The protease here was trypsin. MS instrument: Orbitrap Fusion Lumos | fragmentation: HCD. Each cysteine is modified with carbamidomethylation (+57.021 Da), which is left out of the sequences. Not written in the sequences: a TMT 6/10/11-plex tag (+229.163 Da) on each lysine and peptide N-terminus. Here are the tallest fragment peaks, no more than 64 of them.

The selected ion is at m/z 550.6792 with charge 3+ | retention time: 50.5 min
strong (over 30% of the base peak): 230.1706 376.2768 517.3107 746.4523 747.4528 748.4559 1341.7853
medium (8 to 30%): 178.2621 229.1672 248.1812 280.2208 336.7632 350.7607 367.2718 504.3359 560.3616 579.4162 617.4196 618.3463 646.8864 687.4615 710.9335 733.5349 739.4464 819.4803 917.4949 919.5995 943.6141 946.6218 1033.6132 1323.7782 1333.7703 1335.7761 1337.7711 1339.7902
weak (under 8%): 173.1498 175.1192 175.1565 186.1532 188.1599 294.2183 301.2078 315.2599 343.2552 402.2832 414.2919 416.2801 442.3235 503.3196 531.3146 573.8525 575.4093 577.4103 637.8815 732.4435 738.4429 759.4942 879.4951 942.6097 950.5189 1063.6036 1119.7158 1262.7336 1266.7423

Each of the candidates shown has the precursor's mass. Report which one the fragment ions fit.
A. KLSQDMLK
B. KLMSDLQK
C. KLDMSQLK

Candidate B.

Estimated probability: 99%
Fragment assignments: 230.1706 -> intact tag | 294.2183 -> b(1) 2+ | 350.7607 -> b(2) 2+ | 376.2768 -> y(1) | 416.2801 -> b(3) 2+ | 504.3359 -> y(2) | 517.3107 -> b(5) 2+ | 573.8525 -> b(6) 2+ | 617.4196 -> y(3) | 637.8815 -> b(7) 2+ | 732.4435 -> y(4) | 819.4803 -> y(5) | 950.5189 -> y(6) | 1033.6132 -> b(5) | 1063.6036 -> y(7)